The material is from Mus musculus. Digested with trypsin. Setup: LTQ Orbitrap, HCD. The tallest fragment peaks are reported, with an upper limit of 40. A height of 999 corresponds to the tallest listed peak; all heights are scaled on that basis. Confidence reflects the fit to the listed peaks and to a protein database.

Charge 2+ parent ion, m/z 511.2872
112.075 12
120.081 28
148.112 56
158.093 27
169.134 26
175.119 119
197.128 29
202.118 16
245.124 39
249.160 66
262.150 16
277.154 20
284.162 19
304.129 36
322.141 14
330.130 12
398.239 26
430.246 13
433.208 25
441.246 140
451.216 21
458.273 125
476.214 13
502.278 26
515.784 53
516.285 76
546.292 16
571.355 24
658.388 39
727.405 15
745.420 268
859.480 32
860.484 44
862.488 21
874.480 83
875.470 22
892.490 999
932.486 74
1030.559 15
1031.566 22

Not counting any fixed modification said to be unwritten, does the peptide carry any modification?
Yes, this peptide has dimethylation on the N-terminus.

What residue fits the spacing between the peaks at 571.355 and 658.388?
A gap of 87.033 fits serine (S), residue mass 87.032.

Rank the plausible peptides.
[Dimethyl]-TFSSIPVSR
Assignment confidence: 90%

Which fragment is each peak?
120.081,imm F
158.093,y1-NH3
169.134,internal-PV-CO
175.119,y1
197.128,internal-PV
245.124,y2-NH3
249.160,a2
262.150,y2
277.154,b2
284.162,internal-PVS
304.129,internal-FSS-H2O
322.141,internal-FSS
433.208,b4-H2O
441.246,y4-NH3
451.216,b4
458.273,y4
502.278,p-H2O^2
546.292,b5-H2O
571.355,y5
658.388,y6
727.405,y7-H2O
745.420,y7
874.480,y8-H2O
875.470,y8-NH3
892.490,y8

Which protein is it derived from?
Cytoplasmic dynein 1 heavy chain 1 (Dync1h1, Q9JHU4), residues 4158 to 4166.

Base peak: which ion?
The ion y8 accounts for m/z 892.490: the last 8 residues (FSSIPVSR), charge 1+.

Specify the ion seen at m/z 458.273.
That peak, m/z 458.273, is y4: the last 4 residues (PVSR), charge 1+.

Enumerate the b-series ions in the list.
b2 and b4.